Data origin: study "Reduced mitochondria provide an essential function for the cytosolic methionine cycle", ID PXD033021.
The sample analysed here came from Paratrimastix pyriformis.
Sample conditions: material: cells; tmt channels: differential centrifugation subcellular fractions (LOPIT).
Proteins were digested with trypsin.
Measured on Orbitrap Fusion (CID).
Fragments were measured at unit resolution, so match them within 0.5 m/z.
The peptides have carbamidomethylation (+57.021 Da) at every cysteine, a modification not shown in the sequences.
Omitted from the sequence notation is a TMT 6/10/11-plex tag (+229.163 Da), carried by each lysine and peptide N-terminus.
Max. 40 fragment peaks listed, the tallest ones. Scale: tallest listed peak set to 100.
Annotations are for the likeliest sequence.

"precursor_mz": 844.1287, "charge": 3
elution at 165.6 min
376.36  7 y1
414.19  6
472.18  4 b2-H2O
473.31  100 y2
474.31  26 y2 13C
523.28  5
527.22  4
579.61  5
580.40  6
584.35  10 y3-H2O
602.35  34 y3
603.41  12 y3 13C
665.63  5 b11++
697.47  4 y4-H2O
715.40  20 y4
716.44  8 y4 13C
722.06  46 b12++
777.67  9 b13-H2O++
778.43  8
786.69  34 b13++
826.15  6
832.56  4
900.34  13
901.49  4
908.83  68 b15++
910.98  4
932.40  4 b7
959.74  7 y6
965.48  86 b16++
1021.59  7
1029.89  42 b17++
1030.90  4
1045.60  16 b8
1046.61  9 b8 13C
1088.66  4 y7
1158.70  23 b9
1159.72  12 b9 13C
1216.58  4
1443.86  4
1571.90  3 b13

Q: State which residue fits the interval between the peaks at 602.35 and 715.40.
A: The match is leucine or isoleucine (L/I): gap 113.05, residue mass 113.08.

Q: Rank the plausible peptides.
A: EMAADNALLGNLELMIEPK
Reliability: 99%

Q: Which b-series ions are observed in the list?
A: b7, b8, b9, b11, b12, b13, b15, b16 and b17.

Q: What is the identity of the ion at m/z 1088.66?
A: mz=1088.66; ion=y7; description=the last 7 residues (ELMIEPK), charge 1+

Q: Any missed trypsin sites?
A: It has none.